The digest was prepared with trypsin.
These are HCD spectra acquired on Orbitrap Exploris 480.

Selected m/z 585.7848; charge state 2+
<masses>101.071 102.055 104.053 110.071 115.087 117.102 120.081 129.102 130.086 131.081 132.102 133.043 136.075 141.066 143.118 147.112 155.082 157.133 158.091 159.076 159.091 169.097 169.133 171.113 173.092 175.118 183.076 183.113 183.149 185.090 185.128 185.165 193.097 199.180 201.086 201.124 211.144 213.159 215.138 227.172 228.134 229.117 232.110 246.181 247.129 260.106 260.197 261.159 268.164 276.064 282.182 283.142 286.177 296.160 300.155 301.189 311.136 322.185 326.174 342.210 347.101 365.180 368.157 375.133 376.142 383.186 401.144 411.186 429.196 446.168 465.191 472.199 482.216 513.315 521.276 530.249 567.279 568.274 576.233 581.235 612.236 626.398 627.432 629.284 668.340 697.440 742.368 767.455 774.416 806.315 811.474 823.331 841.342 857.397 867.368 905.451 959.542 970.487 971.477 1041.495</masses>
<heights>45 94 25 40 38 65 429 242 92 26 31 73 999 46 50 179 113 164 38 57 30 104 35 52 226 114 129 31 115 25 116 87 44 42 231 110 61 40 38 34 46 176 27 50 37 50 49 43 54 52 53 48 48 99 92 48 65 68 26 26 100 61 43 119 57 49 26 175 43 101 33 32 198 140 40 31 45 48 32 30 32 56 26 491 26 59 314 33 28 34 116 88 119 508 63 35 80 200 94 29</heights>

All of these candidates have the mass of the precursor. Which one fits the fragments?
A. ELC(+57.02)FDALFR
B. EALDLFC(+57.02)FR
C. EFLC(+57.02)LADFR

Pick B, EALDLFC(+57.02)FR. Ion matches (b and y): 2 for A, 9 for B and 2 for C.

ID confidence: secure
Explained peaks: y1 at 175.118 | y2 at 322.185 | y3 at 482.216 | y4 at 629.284 | y5 at 742.368 | y6 at 857.397 | y7 at 970.487 | b2 at 201.086 | b4 at 429.196 | y1-NH3 at 158.091 | y3-NH3 at 465.191 | b2-H2O at 183.076 | b3-H2O at 296.160 | b4-H2O at 411.186 | a1 at 102.055 | a2 at 173.092 | a3 at 286.177 | internal-ALD at 300.155 | immonium F at 120.081 | immonium C(cam) at 133.043
Probable co-eluting peptide: LGGSAMTAAAINALARPGL [z=3] - y1 at 132.102 | b2 at 171.113 | b3 at 228.134 | y5 at 513.315 | y6 at 626.398 | y8 at 811.474